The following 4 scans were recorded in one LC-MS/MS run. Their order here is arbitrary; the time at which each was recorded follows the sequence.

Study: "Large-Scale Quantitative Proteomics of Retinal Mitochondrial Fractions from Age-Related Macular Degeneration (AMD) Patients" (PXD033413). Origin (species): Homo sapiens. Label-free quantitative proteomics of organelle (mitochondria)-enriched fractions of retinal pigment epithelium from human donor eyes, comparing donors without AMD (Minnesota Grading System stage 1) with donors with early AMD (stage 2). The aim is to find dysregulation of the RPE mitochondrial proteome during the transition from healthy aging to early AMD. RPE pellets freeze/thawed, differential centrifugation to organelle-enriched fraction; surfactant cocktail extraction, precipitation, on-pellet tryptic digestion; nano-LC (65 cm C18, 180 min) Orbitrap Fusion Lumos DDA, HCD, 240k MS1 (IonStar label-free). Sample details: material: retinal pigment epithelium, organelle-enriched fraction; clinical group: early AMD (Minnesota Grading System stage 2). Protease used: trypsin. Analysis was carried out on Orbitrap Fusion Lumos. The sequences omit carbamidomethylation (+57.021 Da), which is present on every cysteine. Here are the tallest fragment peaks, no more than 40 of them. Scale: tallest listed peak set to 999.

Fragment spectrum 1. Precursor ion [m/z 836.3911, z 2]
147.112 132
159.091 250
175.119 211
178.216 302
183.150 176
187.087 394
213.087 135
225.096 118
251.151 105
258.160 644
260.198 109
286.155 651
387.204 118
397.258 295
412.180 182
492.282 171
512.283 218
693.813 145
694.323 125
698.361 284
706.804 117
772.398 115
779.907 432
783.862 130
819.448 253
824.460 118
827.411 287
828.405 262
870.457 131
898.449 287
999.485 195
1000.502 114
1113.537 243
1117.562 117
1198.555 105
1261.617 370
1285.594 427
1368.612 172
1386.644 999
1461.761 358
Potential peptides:
1) VWTGDNTAEWDHLK - 99%
Peak identities: 147.112 (y1), 159.091 (imm(W)), 251.151 (internal-HL), 258.160 (a2), 260.198 (y2), 286.155 (b2), 387.204 (b3), 397.258 (y3), 512.283 (y4), 693.813 (y12++), 698.361 (y5), 706.804 (b12++), 827.411 (y6), 898.449 (y7), 999.485 (y8), 1113.537 (y9), 1285.594 (y11), 1368.612 (y12-H2O), 1386.644 (y12)
Recorded at 59.4 min

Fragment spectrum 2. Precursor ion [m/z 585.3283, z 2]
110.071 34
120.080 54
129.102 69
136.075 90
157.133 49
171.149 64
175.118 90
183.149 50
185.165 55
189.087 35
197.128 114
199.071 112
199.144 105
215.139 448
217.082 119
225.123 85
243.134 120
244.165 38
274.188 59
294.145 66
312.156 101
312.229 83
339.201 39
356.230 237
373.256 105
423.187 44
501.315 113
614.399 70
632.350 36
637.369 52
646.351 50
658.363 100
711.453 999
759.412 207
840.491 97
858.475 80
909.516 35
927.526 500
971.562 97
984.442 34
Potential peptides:
1) ELSEPLQVVR - 99%
Peak identities: 171.149 (internal-VV-CO), 175.118 (y1), 189.087 (internal-SE-CO), 199.071 (internal-SE-H2O), 199.144 (internal-VV), 215.139 (a2), 217.082 (internal-SE), 225.123 (b2-H2O), 243.134 (b2), 274.188 (y2), 312.156 (b3-H2O), 339.201 (internal-PLQ), 356.230 (y6++), 373.256 (y3), 501.315 (y4), 614.399 (y5), 711.453 (y6), 840.491 (y7), 909.516 (y8-H2O), 927.526 (y8)
Recorded at 62.9 min

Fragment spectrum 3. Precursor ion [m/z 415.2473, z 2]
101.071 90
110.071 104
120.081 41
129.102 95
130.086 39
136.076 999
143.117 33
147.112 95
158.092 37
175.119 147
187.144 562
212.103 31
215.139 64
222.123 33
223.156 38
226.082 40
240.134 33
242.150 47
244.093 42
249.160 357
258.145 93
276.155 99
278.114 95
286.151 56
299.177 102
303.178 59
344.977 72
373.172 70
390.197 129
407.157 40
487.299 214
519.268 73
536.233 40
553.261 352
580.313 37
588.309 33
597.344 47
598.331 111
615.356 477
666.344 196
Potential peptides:
1) TLQAIQR - 95%
Peak identities: 101.071 (imm(Q)), 158.092 (y1-NH3), 175.119 (y1), 187.144 (a2), 215.139 (b2), 286.151 (y2-NH3), 303.178 (y2), 487.299 (y4), 598.331 (y5-NH3), 615.356 (y5)
Recorded at 26.4 min

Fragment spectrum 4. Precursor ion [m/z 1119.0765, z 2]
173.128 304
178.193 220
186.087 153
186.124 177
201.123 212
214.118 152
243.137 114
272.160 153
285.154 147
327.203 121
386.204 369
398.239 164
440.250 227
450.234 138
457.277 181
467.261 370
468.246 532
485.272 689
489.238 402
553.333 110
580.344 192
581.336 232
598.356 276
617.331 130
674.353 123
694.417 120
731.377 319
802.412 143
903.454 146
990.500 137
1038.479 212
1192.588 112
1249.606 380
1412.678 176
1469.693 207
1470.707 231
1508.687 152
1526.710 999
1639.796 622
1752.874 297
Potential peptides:
1) SLANVILGGYGTTSTAGGKPMEI - 99%
Peak identities: 173.128 (a2), 186.087 (internal-AN), 186.124 (internal-GK), 201.123 (b2), 214.118 (internal-NV), 243.137 (y2-H2O), 272.160 (b3), 285.154 (internal-ANV), 327.203 (internal-NVI), 386.204 (b4), 398.239 (internal-LANV), 457.277 (a5), 467.261 (b5-H2O), 468.246 (b5-NH3), 485.272 (b5), 489.238 (y4), 580.344 (b6-H2O), 581.336 (b6-NH3), 598.356 (b6), 617.331 (y5), 674.353 (y6), 694.417 (b7-NH3), 731.377 (y7), 802.412 (y8), 903.454 (y9), 990.500 (y10), 1192.588 (y12), 1249.606 (y13), 1412.678 (y14), 1469.693 (y15), 1470.707 (y15 isotope), 1508.687 (y16-H2O), 1526.710 (y16), 1639.796 (y17), 1752.874 (y18)
Recorded at 125.6 min